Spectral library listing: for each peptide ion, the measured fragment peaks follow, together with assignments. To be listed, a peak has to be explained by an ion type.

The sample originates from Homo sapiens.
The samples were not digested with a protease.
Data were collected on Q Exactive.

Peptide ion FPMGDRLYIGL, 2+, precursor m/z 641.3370
132.102: 8 <y1>
136.076: 3 <imm Y>
171.113: 3 <y2-H2O>
189.123: 14 <y2>
201.106: 6 <internal PM-CO>
217.134: 13 <a2>
229.100: 6 <internal PM>
245.129: 11 <b2>
249.159: 3 <internal LY-CO>
277.155: 2 <internal LY>
302.206: 4 <y3>
547.282: 2 <b9++>
704.315: 2 <b6>
734.452: 4 <y6>
817.403: 5 <b7>
906.503: 55 <y8>
952.465: 18 <a8>
980.471: 32 <b8>
1037.539: 100 <y9>
1093.548: 7 <b9>
1134.601: 57 <y10>
1150.559: 5 <b10>
1281.661: 10 <precursor>
Match probability: 99%

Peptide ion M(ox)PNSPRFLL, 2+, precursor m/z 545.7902
132.102: 14 <y1>
181.097: 17 <b2-CH4SO>
212.103: 3 <internal PN>
217.100: 6 <a2>
245.095: 13 <b2>
245.185: 3 <y2>
299.135: 2 <internal PNS>
341.127: 5 <b3-H2O>
342.112: 2 <b3-NH3>
359.138: 4 <b3>
382.172: 4 <b4-CH4SO>
428.159: 3 <b4-H2O>
446.169: 3 <b4>
471.237: 2 <b8-H2O++>
471.727: 3 <b8-NH3++>
548.355: 4 <y4>
645.409: 52 <y5>
714.431: 3 <y6-H2O>
732.439: 79 <y6>
818.400: 3 <a7>
828.380: 2 <b7-H2O>
846.392: 5 <b7>
846.486: 75 <y7>
925.516: 7 <y8-H2O>
931.474: 8 <a8>
943.534: 100 <y8>
959.471: 14 <b8>
1090.568: 32 <precursor>
Match probability: 99%

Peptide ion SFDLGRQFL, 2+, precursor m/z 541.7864
132.102: 17 <y1>
201.123: 5 <internal DL-CO>
207.113: 72 <a2>
229.117: 2 <internal DL>
235.107: 17 <b2>
263.103: 4 <internal FD>
279.171: 2 <y2>
327.213: 1 <internal LGR>
350.135: 21 <b3>
376.189: 1 <internal FDL>
442.239: 2 <internal DLGR>
455.275: 1 <internal LGRQ>
463.221: 1 <b4>
563.329: 2 <y4>
620.351: 45 <y5>
676.343: 4 <b6>
716.409: 1 <y6-NH3>
733.434: 41 <y6>
804.400: 9 <b7>
830.453: 2 <y7-H2O>
831.439: 6 <y7-NH3>
848.461: 100 <y7>
995.537: 1 <y8>
Match probability: 99%